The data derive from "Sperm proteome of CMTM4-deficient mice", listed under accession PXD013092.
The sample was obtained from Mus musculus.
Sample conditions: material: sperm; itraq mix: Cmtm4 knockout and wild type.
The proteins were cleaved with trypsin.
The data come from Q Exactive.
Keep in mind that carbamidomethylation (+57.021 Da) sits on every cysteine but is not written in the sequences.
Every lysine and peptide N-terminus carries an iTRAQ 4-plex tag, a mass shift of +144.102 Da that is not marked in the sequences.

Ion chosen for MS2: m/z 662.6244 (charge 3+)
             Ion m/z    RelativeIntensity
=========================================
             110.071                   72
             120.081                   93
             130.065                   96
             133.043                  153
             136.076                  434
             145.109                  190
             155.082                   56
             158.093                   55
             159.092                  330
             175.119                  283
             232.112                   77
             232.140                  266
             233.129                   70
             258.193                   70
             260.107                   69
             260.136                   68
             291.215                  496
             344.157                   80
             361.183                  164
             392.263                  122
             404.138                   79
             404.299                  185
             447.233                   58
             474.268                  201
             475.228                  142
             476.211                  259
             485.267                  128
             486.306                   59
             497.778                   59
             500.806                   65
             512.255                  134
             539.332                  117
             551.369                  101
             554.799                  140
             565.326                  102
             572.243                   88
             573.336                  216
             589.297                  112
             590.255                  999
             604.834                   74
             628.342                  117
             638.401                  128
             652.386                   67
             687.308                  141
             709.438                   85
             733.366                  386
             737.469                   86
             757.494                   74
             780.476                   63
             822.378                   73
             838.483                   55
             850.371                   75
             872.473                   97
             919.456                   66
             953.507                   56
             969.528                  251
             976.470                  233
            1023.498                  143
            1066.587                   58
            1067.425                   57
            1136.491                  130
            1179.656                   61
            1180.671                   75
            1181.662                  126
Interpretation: DSQDPYCGWCVIEGR 99%
Molecular formula: C81[13C]3H124N23[15N]O28S2
Error: -0.8 ppm
Matched intensity: 54%
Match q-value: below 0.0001
Measured neutral mass: 1984.851 Da
Labelled peaks: 590.26 -> b4, 136.08 -> imm Y, 733.37 -> y6, 159.09 -> imm W, 175.12 -> y1, 232.14 -> y2, 976.47 -> y8, 573.34 -> y5, 474.27 -> y4, 145.11 -> tag ion, 361.18 -> y3, 133.04 -> imm C(cam), 475.23 -> b3, 687.31 -> b5, 1136.49 -> y9, 572.24 -> b4-H2O, 344.16 -> y3-NH3, 404.14 -> int. CGW, 232.11 -> int. CV-CO, 850.37 -> b6, 822.38 -> a6, 260.11 -> int. CV, 260.14 -> b1, 447.23 -> a3, 1067.43 -> b8, 158.09 -> y1-NH3